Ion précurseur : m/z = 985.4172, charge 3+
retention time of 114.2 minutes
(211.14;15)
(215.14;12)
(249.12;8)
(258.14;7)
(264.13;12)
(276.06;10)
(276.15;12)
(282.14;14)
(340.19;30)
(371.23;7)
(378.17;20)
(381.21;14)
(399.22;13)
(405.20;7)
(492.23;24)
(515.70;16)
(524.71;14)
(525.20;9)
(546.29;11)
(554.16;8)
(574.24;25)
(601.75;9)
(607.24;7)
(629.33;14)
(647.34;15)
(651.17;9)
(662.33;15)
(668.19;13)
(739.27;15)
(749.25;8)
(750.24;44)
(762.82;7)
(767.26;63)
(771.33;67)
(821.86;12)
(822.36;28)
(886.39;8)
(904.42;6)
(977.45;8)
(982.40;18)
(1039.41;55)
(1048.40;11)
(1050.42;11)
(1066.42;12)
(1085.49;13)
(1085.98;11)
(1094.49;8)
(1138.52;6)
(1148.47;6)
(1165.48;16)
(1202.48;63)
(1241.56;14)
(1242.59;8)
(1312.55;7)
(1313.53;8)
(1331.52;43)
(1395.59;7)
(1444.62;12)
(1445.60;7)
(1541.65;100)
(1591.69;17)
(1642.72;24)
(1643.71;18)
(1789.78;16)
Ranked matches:
1. C[+57.0215]DYDNVPTTVFTPLEYGC[+57.0215]C[+57.0215]GLSEEK: 99%
Modified residues: carbamidomethylation on C1, carbamidomethylation on C18 and carbamidomethylation on C19
Molecular formula: C126H188N30O46S3
Precursor mass error: -5.4 ppm
Observed mass: 2953.230 Da
Order taken from the database: C1-D2, Y3-D4, P7-T9, G20-L21, E24-K25
Ions assigned: 1541.65 y13, 771.33 y13++, 767.26 b6, 1202.48 y10, 1039.41 y9, 750.24 b6-NH3, 1331.52 y11, 340.19 internal PLE, 822.36 y7, 492.23 y4, 1642.72 y14, 982.40 y8, 1165.48 b10, 1789.78 y15, 211.14 internal PL, 647.34 internal PTTVFT, 662.33 y6, 739.27 a6, 399.22 internal VPTT, 1085.49 y19-H2O++, 668.19 b5, 821.86 y14++, 1444.62 y12, 276.15 y2, 1066.42 b9, 1085.98 y19-NH3++, 1048.40 b9-H2O, 546.29 internal PTTVF, 276.06 b2, 651.17 b5-NH3, 601.75 y10++, 1313.53 y11-H2O, 749.25 b6-H2O, 554.16 b4, 1094.49 y19++, 886.39 y15-H2O++, 249.12 internal FT, 1312.55 b11, 1395.59 b12-H2O, 405.20 y3, 258.14 y2-H2O, 762.82 y13-NH3++, 1148.47 b10-NH3

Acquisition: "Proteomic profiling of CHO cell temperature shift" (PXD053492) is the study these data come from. The sample under study is from Cricetulus griseus. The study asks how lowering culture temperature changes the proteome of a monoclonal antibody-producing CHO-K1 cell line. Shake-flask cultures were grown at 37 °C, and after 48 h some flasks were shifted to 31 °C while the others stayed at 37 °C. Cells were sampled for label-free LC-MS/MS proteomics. Conditions of this sample: strain: CHO-K1 (monoclonal antibody producing); material: cells; medium: SFM-II; treatment: temperature shift to 31 °C. Enzymatic digestion was performed using trypsin. Instrument used: Orbitrap Eclipse. Fragmentation used: HCD.